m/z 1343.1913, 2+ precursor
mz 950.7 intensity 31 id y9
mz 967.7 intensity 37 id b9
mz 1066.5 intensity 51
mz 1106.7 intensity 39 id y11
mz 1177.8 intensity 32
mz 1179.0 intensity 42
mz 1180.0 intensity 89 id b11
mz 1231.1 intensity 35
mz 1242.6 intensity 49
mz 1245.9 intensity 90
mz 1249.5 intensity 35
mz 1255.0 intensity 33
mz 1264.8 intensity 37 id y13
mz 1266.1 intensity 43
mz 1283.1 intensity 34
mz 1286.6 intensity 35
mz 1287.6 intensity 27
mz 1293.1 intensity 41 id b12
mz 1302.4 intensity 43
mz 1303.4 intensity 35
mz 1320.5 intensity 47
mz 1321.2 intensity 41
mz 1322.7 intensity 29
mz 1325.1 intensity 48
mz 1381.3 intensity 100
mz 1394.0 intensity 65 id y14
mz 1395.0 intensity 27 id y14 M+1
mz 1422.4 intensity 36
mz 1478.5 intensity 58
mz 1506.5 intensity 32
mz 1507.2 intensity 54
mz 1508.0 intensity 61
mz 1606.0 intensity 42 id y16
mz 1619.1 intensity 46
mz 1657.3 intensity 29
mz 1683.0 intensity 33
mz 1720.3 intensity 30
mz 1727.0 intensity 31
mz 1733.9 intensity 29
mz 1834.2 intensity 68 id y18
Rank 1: LPWGELGVDLVIEGTGVFVDQEGAGK, probability 90%
Mods: none; Calculated monoisotopic mass: 2684.3697 Da; Precursor mass error: -0.6 ppm; Backbone bonds with an ion: 8 of 25; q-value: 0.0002; Precursor neutral mass: 2684.368 Da

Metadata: Material from Selaginella moellendorffii was analysed. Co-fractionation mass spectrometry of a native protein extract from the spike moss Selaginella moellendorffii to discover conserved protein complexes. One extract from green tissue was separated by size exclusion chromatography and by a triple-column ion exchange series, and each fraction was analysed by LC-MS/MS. The proteins underwent trypsin digestion. Acquisition instrument: Orbitrap Fusion Lumos. Fragment tolerance: 0.5 m/z.